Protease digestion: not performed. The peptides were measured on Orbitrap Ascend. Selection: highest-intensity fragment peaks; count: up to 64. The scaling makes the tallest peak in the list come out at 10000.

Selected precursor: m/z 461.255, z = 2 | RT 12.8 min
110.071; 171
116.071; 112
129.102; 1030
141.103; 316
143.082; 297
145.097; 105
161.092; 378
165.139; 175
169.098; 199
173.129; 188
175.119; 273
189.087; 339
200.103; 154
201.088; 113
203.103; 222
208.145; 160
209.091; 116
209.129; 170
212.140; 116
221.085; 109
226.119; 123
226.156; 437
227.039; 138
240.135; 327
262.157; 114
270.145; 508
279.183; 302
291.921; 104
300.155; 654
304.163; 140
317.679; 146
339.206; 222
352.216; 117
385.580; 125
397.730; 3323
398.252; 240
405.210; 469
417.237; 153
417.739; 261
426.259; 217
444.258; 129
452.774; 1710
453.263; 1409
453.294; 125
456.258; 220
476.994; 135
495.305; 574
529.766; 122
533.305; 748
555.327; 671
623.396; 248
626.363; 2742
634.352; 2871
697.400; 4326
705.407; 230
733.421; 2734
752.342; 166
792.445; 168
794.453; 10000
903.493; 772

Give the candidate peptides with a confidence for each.
STVTKTER (99%)

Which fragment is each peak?
y1	175.12
y2	304.16
y3	405.21
y4	533.31
y5	634.35
y5^2	317.68
y6	733.42
y7^2	417.74
b2	189.09
b3-18	270.15
a2	161.09

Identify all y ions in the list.
y1, y2, y3, y4, y5, y6 and y7.

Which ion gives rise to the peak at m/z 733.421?
mz=733.421; ion=y6; description=the last 6 residues (VTKTER), charge 1+